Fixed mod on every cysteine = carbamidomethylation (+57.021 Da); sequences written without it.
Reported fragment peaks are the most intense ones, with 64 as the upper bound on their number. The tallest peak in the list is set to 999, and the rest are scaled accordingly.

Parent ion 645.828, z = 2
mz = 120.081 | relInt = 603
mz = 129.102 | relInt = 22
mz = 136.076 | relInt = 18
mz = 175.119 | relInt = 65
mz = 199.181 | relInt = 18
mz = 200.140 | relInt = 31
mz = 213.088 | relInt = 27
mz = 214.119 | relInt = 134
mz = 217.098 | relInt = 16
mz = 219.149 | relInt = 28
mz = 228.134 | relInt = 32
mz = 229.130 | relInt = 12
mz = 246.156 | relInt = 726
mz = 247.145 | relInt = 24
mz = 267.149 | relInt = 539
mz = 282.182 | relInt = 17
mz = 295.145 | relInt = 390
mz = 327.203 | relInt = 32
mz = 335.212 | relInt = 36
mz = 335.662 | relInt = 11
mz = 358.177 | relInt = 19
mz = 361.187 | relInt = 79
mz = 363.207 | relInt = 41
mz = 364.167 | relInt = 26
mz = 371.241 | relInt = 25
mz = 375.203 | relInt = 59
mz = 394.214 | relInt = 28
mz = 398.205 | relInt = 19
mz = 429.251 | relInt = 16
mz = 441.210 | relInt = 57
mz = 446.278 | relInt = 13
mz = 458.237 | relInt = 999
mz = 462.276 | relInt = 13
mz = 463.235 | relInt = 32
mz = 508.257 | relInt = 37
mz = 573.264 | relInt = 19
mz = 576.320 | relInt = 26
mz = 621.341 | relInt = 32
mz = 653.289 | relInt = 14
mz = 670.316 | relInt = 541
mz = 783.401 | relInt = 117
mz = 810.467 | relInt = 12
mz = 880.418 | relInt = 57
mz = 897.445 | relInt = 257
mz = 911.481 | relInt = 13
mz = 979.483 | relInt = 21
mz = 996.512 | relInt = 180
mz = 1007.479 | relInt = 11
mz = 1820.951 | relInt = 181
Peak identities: {"y1 +R": 175.119, "y2 +A": 246.156, "y3 +D": 361.187, "y4 +P": 458.237, "y5 +D": 573.264, "y6 +P": 670.316, "y6^2": 335.662, "y7 +L": 783.401, "y8 +N": 897.445, "y9 +V": 996.512, "b2 +FF": 295.145, "b3 +V": 394.214, "b4 +N": 508.257, "b5 +L": 621.341, "y2-17": 229.130, "y4-17": 441.210, "y6-17": 653.289, "y8-17": 880.418, "y9-17": 979.483, "a2": 267.149, "int(NL-28)": 200.140, "int(PD)": 213.088, "int(VN)": 214.119, "int(FV-28)": 219.149, "int(NL)": 228.134, "int(FV)": 247.145, "int(VNL)": 327.203, "F immonium": 120.081}
Proposed peptide: FFVNLPDPDAR [firm, 99%]
PTMs: none
Monoisotopic mass: 1289.6404 Da
Intensity explained: 89%
Cleavages seen: 9 of 10
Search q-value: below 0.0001
Observed mass: 1289.641 Da
Order taken from the database: none

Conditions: Recorded for this sample: organism: Treponema phagedenis; material: cell pellet. Proteolysis was carried out with trypsin. Spectra were acquired on Q Exactive.